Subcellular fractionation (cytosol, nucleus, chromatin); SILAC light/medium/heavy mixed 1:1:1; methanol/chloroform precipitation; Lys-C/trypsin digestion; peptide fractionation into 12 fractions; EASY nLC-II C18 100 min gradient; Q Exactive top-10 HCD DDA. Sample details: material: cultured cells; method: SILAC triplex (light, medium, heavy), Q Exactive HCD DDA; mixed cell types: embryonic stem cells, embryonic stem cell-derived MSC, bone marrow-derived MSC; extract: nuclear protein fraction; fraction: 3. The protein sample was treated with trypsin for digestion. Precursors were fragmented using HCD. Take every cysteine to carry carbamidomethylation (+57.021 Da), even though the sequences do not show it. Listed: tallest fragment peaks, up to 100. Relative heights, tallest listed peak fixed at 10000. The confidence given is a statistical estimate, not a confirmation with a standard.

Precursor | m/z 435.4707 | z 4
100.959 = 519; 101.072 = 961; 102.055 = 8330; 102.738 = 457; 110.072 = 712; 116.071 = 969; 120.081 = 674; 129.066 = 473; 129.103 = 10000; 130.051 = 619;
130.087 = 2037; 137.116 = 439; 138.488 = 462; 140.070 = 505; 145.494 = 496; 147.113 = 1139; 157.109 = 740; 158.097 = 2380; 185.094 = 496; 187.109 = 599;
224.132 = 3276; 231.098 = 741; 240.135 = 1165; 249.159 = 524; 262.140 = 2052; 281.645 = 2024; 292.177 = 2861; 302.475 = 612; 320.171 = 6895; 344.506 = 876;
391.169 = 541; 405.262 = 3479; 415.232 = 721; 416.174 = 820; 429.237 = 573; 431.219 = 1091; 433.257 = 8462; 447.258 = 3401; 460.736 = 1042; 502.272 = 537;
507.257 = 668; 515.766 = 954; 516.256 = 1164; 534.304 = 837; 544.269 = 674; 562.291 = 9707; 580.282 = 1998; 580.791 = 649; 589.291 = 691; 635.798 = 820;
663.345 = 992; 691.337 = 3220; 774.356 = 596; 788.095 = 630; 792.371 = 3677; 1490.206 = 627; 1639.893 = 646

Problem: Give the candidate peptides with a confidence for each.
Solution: RYLEEQKTEN(+0.98)GKDK
P(correct): 0.99

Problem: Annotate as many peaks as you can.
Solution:
ion	m/z
y1 +K	147.113
y2 +D	262.140
y4 +GK	447.258
y4^2	224.132
y5^2 +N(+0.98)	281.645
y7 +TE	792.371
y8^2 +K	460.736
b2 +RY	320.171
b3 +L	433.257
b4 +E	562.291
b5 +E	691.337
b9^2	589.291
y1-18	129.103
y1-17	130.087
y3-17^2	187.109
y5-18	544.269
y7-18	774.356
b8-18^2	515.766
b8-17^2	516.256
b9-18^2	580.282
b9-17^2	580.791
a2	292.177
a3	405.262
a4	534.304
a5	663.345
prec-17^4	431.219
int(TE)	231.098
int(N(+0.98)GKD)	416.174
imm Q	101.072
imm E	102.055

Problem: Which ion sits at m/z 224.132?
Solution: The ion y4^2 gives the peak at m/z 224.132; it corresponds to the last 4 residues (GKDK), charge 2+.

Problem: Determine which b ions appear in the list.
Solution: b2, b3, b4, b5 and b9.

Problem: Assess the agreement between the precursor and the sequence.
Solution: A theoretical m/z of 435.4706 puts the error at +0.2 ppm.